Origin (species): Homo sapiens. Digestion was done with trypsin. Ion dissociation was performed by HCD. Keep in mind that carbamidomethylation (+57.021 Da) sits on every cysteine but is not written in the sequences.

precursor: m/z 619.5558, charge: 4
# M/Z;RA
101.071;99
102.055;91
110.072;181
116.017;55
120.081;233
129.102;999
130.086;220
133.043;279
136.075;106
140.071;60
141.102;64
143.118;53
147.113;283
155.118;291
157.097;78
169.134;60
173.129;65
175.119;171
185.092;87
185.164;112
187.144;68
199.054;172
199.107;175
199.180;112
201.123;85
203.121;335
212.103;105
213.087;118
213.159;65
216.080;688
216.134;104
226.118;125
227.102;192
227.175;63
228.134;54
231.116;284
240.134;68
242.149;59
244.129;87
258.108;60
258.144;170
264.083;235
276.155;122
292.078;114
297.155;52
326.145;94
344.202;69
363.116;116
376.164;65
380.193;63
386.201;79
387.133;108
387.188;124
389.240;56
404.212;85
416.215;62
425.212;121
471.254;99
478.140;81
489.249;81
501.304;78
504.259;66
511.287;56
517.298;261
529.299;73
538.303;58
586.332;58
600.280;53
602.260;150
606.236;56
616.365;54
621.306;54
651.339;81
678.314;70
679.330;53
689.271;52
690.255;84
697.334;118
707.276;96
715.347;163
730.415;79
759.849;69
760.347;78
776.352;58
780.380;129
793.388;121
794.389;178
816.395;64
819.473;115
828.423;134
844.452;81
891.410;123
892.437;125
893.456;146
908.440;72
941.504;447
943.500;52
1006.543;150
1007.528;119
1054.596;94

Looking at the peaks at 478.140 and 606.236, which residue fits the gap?
gap=128.096; residue=lysine (K); residue mass=128.095

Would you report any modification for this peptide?
No, nothing to report.

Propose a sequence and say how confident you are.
{"CMADKTLPECSKLPNNVLQEK": "99%"}

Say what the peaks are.
147.113 is y1; 276.155 is y2; 404.212 is y3; 517.298 is y4; 616.365 is y5; 730.415 is y6; 844.452 is y7; 941.504 is y8; 471.254 is y8(2+); 1054.596 is y9; 828.423 is y14(2+); 292.078 is b2; 363.116 is b3; 478.140 is b4; 606.236 is b5; 129.102 is y1-H2O; 130.086 is y1-NH3; 258.144 is y2-H2O; 386.201 is y3-H2O; 387.188 is y3-NH3; 689.271 is b6-H2O; 690.255 is b6-NH3; 133.043 is a1; 264.083 is a2; 326.145 is int. PNN; 376.164 is int. CSK; 387.133 is int. PEC; 416.215 is int. ADKT; 425.212 is int. PNNV; 489.249 is int. CSKL; 602.260 is int. PECSK; 715.347 is int. PECSKL; 101.071 is Q immonium; 102.055 is E immonium

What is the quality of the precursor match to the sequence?
Computed m/z 619.5565, giving -1.1 ppm error.

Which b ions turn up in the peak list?
b2, b3, b4 and b5.

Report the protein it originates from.
Afamin (AFM, P43652), residues 77 to 97.